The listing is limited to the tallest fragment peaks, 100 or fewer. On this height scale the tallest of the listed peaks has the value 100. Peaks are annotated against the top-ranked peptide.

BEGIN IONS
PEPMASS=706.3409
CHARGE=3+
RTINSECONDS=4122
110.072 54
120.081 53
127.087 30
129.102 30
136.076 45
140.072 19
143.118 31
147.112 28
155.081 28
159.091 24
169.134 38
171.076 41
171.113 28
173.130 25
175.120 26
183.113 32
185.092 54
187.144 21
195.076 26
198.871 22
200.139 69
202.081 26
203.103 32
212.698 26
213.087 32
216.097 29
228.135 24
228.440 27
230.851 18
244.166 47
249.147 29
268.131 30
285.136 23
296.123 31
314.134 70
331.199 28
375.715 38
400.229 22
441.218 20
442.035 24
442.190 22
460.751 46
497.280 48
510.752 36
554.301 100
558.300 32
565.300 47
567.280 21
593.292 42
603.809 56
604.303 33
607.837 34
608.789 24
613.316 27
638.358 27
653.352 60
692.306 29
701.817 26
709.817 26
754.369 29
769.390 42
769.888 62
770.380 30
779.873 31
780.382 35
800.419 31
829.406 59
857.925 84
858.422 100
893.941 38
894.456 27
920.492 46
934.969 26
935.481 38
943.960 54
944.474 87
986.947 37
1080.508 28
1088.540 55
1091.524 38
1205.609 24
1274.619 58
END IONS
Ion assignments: 147.112 (y1); 244.166 (y2); 331.199 (y3); 800.419 (y7); 944.474 (y9); 1088.540 (y11); 1274.619 (y12); 779.873 (y14²⁺); 829.406 (y15²⁺); 857.925 (y16²⁺); 943.960 (y18²⁺); 129.102 (y1-H2O); 934.969 (y18-H2O²⁺); 213.087 (b2-H2O); 314.134 (b3-H2O); 442.190 (b5-H2O); 203.103 (a2); 228.135 (AGV internal); 110.072 (immonium H); 120.081 (immonium F); 159.091 (immonium W); 780.382 (y14²⁺ M+1); 858.422 (y16²⁺ M+1)
Ranking:
1. ETTAGVFHWGSSGPLC(cam)VSPK (prob. 0.99)
Calculated mass: 2116.0048 Da
Intensity explained: 34%
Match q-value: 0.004
Source protein: Complement component C1q receptor (Cd93, Q9ET61)
Protein positions: 239-258

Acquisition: In terms of species, the sample is from Rattus norvegicus. Sample details: material: decellularized polycaprolactone fiber reinforced biotube. The protease here was trypsin. Note that the data were acquired on Orbitrap Fusion with HCD fragmentation.